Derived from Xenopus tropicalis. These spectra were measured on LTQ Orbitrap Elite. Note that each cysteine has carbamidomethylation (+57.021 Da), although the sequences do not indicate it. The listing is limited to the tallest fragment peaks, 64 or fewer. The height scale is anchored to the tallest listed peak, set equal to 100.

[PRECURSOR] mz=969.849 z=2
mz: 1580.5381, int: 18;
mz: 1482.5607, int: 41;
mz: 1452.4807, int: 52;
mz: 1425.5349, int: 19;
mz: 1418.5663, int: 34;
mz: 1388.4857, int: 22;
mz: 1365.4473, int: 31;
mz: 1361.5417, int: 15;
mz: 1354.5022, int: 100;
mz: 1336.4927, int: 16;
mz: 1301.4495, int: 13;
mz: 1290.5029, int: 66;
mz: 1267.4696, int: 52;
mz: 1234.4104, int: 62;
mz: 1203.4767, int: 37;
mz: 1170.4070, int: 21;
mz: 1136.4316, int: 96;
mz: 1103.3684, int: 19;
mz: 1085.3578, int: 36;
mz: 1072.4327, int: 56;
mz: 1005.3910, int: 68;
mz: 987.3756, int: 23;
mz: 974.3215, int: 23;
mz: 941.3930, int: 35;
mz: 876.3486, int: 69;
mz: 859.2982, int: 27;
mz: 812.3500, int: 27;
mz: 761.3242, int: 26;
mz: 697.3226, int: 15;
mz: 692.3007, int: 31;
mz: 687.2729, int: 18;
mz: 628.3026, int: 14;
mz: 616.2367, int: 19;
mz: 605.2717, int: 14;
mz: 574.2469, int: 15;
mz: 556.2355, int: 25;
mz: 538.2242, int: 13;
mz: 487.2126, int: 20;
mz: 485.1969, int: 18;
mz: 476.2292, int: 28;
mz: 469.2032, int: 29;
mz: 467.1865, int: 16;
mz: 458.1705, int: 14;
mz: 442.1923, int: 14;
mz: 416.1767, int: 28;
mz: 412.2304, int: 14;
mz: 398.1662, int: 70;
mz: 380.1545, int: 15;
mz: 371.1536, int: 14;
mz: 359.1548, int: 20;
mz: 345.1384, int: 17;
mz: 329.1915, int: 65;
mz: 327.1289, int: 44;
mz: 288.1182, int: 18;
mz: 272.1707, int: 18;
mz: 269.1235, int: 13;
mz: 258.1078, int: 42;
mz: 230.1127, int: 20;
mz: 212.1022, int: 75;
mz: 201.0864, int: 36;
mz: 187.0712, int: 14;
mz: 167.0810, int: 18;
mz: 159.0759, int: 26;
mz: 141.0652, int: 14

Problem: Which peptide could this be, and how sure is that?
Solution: ASAEGASMMEDS[Phospho]SEM[Oxidation]GPR
P(correct): 0.85
Lower-ranked matches: ASAEGASMMEDSS[Phospho]EM[Oxidation]GPR, 0.10

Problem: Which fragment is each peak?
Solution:
mz,ion
1354.5022,y12-H3PO4
1136.4316,y10-H3PO4
212.1022,b3-H2O
398.1662,b5-H2O
876.3486,y8-H3PO4
1005.3910,y9-H3PO4
329.1915,y3
1234.4104,y10
1267.4696,y11-H3PO4
1452.4807,y12
258.1078,internal-AEG
1482.5607,y14-H3PO4
201.0864,internal-AE
1085.3578,y9-H2O
692.3007,y6
1365.4473,y11
469.2032,b6-H2O
416.1767,b5
476.2292,y4
859.2982,y7
159.0759,b2
761.3242,y7-H3PO4
556.2355,b7-H2O
974.3215,y8
1388.4857,y12-CH4SO
1170.4070,y10-CH4SO
487.2126,b6
359.1548,b4
230.1127,b3
1425.5349,y13-H3PO4
1103.3684,y9
687.2729,b8-H2O
1580.5381,y14
272.1707,y2
288.1182,internal-SAE
345.1384,internal-SAEG
574.2469,b7
605.2717,y5
412.2304,y4-CH4SO
628.3026,y6-CH4SO
141.0652,b2-H2O
187.0712,internal-EG
1301.4495,y11-CH4SO

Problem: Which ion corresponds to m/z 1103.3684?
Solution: m/z 1103.3684 is labelled y9, which refers to the last 9 residues (EDSSEMGPR), charge 1+.

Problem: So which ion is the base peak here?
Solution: m/z 1354.5022: y12-H3PO4, the last 12 residues (SMMEDSSEMGPR), charge 1+ after loss of phosphoric acid.

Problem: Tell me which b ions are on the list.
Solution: b2, b3, b4, b5, b6 and b7.